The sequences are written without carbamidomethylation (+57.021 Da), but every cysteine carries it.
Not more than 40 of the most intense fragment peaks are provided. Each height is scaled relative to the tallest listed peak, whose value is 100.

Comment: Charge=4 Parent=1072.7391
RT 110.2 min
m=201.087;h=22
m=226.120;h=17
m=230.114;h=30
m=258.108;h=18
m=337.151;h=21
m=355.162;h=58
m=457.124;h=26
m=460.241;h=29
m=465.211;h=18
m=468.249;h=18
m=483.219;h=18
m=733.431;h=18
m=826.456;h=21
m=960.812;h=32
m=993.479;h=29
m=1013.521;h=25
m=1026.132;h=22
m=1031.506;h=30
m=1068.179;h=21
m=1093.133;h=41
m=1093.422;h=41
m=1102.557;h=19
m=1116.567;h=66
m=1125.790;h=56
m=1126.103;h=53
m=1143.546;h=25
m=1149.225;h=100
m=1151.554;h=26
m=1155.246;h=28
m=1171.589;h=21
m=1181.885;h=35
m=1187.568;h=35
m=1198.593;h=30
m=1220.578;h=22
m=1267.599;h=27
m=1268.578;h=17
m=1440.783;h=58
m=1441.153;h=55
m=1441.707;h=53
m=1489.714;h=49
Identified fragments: 733.431: y(12)^2, 826.456: y(14)^2, 1026.132: y(26)^3, 1181.885: y(30)^3, 201.087: b(2), 1151.554: y(20)-98^2, 1489.714: y(26)-98^2, 355.162: b(4)-18, 483.219: b(5)-18, 468.249: internal-PEQL
Peptide matches:
  EAATQEDPEQLPELEAHGVS(ph)ES(ph)EGEER(+6)PVAEEEILLR(+6) [0.60]
Observed mass: 4286.927 Da

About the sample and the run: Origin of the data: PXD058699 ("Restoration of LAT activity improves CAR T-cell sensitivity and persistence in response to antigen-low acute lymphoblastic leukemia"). The biological source of the sample is Homo sapiens. The sample: strain: Jurkat (CD22BBz CAR clone) co-incubated with NALM6; material: cells; time: 15 min co-incubation; extract: phosphopeptides (TiO2 and Fe-NTA enrichment); fraction: high pH fraction 5. Digest: trypsin. Fragmentation was carried out by HCD, with Q Exactive HF-X as the instrument.